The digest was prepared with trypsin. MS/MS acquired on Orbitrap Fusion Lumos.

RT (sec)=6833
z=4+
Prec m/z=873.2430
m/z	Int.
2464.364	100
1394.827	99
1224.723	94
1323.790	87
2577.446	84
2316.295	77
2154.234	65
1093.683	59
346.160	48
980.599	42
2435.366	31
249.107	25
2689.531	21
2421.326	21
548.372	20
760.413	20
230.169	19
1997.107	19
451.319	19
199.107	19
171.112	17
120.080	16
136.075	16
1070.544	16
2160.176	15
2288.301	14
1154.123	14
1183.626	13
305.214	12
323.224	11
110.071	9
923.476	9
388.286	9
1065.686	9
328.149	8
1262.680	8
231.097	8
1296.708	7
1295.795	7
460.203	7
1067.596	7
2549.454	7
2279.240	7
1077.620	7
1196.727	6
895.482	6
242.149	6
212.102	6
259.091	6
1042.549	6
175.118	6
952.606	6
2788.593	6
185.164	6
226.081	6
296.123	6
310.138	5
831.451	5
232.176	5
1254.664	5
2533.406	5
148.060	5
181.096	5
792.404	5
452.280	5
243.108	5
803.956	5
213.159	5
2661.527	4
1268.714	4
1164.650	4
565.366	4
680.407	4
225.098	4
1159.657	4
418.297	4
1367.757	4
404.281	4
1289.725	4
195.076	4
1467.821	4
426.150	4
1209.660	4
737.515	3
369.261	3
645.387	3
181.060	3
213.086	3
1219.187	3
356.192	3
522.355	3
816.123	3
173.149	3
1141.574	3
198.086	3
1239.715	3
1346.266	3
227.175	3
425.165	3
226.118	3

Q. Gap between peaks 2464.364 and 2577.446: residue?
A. The gap comes to 113.082. The residue that fits is leucine or isoleucine (L/I), residue mass 113.084.

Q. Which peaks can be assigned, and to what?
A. 2464.364 is b13, 1394.827 is b7, 1224.723 is b5, 1323.790 is b6, 2577.446 is b14, 2154.234 is b11, 1093.683 is b4, 346.160 is y3, 980.599 is b3, 249.107 is y2, 760.413 is internal PDK(tmtpro)D, 199.107 is internal PT, 171.112 is internal VA, 120.080 is imm(F), 136.075 is imm(Y), 1070.544 is internal PDK(tmtpro)DYF, 305.214 is cleaved tag, 923.476 is internal PDK(tmtpro)DY, 1065.686 is a4, 328.149 is y3-H2O, 231.097 is y2-H2O, 1295.795 is a6, 460.203 is y4, 2549.454 is a14, 1077.620 is b11++, 1196.727 is a5, 895.482 is y8-H2O, 242.149 is internal IQ, 212.102 is internal NP, 952.606 is a3, 185.164 is internal IV-CO, 148.060 is y1, 181.096 is internal PT-H2O, 243.108 is internal QN, 803.956 is b9++, 213.159 is internal IV, 680.407 is b10+++, 737.515 is b1, 369.261 is b1++, 645.387 is internal PDK(tmtpro), 213.086 is internal PD, 356.192 is internal IQN, 227.175 is internal LI

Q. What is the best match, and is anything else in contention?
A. (tmtpro)-K(tmtpro)NEIMVAPDK(tmtpro)DYFLIVIQNPTE
Probability: 99%

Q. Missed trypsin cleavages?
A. The sequence shows 2: after K1 and K10.